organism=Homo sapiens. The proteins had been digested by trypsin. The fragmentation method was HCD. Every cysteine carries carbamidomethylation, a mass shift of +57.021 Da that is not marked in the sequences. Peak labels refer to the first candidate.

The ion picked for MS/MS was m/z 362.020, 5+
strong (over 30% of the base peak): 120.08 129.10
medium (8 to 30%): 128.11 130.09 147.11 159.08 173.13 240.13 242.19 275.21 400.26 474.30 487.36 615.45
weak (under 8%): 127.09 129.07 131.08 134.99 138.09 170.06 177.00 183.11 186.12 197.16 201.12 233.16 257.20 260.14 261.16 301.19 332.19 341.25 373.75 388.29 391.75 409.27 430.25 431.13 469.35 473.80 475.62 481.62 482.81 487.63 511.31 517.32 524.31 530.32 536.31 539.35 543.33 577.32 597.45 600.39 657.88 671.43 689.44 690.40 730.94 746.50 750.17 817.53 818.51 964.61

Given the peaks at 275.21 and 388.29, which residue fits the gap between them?
Difference 113.08, in line with leucine or isoleucine (L/I) (residue mass 113.08).

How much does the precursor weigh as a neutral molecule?
First m/z − 1.00728, then × 5: 1805.064 Da.

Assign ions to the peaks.
immonium F 120.08; y1-H2O+ 129.10; y1-NH3+ 130.09; y1+ 147.11; a2+ 173.13; b2-H2O+ 183.11; b2+ 201.12; b3-H2O+ 240.13; y2-H2O+ 257.20; y2+ 275.21; internal IFA 332.19; internal KVL 341.25; y6++ 373.75; y3+ 388.29; y7++ 409.27; internal AMKV 430.25; y4-H2O+ 469.35; y8++ 482.81; y4+ 487.36; y9++ 539.35; y5+ 615.45; y13-NH3++ 730.94; y7+ 817.53; y8+ 964.61

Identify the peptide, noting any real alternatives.
VTGANTGKIFAMKVLKK
Certainty: 99%